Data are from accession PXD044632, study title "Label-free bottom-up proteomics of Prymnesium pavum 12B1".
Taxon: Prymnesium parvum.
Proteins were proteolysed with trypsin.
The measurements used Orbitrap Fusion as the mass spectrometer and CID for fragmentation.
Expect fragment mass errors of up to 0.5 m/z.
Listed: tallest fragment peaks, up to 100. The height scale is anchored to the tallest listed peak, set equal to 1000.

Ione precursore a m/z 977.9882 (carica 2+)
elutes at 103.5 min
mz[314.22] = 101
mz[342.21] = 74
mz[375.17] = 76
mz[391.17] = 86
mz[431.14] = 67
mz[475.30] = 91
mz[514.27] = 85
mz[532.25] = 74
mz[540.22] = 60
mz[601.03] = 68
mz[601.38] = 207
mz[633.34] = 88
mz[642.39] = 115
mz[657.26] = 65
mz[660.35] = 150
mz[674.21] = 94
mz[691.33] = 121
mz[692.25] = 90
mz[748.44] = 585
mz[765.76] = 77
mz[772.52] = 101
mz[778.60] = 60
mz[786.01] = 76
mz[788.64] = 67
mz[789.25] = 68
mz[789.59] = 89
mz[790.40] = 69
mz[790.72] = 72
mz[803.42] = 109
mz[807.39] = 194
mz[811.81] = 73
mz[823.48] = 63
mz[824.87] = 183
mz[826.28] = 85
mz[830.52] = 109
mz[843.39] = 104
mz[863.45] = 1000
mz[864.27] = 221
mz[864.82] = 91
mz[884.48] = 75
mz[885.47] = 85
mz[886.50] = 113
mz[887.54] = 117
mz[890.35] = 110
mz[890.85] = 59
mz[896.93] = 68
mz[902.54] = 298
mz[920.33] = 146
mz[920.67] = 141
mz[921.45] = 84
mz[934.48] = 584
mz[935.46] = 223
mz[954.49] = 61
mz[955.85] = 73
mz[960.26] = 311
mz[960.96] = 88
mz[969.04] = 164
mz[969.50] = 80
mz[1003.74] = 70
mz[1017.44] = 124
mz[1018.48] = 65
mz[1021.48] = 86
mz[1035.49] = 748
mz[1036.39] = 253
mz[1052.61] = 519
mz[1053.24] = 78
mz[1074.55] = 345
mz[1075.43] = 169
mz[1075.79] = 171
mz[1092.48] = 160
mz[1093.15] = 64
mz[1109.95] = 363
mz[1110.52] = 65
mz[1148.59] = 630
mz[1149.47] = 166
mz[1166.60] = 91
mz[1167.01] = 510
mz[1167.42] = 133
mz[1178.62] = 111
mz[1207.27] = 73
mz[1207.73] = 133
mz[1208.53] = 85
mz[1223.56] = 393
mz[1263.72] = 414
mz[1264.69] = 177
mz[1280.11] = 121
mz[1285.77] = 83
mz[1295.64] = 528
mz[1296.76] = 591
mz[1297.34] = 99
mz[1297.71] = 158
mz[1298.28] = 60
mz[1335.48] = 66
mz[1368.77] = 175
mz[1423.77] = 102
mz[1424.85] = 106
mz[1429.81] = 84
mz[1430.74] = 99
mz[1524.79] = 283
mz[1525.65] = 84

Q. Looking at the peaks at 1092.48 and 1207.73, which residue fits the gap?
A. The gap comes to 115.25. The residue that fits is aspartate (D), residue mass 115.03.

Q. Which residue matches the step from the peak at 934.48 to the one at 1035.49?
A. Subtraction gives 101.01, which matches the residue mass of threonine (T) (101.05).

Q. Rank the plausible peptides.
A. MTVVTQFLTADGTDSGALK
Conf.: very strong

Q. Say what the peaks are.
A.
| m/z | ion |
|---|---|
| 314.22 | b3-18 or y3-17 |
| 431.14 | b4 |
| 475.30 | y5 |
| 514.27 | b5-18 |
| 532.25 | b5 |
| 642.39 | b6-18 |
| 660.35 | b6 |
| 691.33 | y7 |
| 748.44 | y8 |
| 807.39 | b7 |
| 863.45 | y9 |
| 864.27 | y9 13C |
| 902.54 | b8-18 |
| 920.67 | b8 |
| 934.48 | y10 |
| 935.46 | y10 13C |
| 969.04 | parent-18^2+ |
| 1021.48 | b9 |
| 1035.49 | y11 |
| 1036.39 | y11 13C |
| 1074.55 | b10-18 |
| 1075.43 | b10-18 13C |
| 1092.48 | b10 |
| 1148.59 | y12 |
| 1149.47 | y12 13C |
| 1207.73 | b11 |
| 1295.64 | y13 |
| 1423.77 | y14 |
| 1424.85 | y14 13C |
| 1524.79 | y15 |
| 1525.65 | y15 13C |

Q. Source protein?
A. cellulose 1,4-beta-cellobiosidase (non-reducing end) (AB1Y20_002303, A0AB34JAQ8), residues 306 to 324.

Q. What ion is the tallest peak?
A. You are looking at y9 at m/z 863.45, which corresponds to the last 9 residues (DGTDSGALK), charge 1+.

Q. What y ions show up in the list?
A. y5, y7, y8, y9, y10, y11, y12, y13, y14 and y15.

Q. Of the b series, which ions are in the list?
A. b4, b5, b6, b7, b8, b9, b10 and b11.